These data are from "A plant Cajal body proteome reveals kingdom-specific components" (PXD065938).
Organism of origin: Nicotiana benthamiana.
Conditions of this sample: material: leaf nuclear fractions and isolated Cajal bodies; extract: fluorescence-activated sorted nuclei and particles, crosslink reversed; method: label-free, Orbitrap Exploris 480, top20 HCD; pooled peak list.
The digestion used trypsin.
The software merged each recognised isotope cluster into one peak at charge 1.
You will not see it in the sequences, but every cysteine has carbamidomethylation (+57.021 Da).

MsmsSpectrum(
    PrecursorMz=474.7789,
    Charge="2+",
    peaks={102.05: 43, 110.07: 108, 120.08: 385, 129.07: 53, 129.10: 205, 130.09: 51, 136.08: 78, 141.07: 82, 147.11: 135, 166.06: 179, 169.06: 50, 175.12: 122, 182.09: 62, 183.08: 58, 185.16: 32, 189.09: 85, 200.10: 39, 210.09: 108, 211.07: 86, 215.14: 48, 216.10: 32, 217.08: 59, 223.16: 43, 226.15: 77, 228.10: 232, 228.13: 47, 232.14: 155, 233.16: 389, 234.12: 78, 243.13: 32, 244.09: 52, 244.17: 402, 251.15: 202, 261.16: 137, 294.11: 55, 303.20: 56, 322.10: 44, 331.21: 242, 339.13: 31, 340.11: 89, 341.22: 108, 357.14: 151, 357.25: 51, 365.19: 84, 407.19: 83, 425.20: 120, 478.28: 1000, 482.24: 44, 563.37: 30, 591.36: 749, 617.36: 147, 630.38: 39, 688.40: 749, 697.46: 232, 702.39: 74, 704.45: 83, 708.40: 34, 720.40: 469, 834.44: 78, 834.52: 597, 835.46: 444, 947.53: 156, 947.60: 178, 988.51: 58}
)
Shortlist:
1. IFASNLGVK | confident, 99%
Mods: none
Mass error: -0.8 ppm
Explained intensity: 26%
Fragment ions: 688.40 y7, 835.46 y8, 233.16 a2, 120.08 Imm-F, 129.10 y1-H2O, 617.36 y6, 261.16 b2, 147.11 y1, 303.20 y3, 130.09 y1-NH3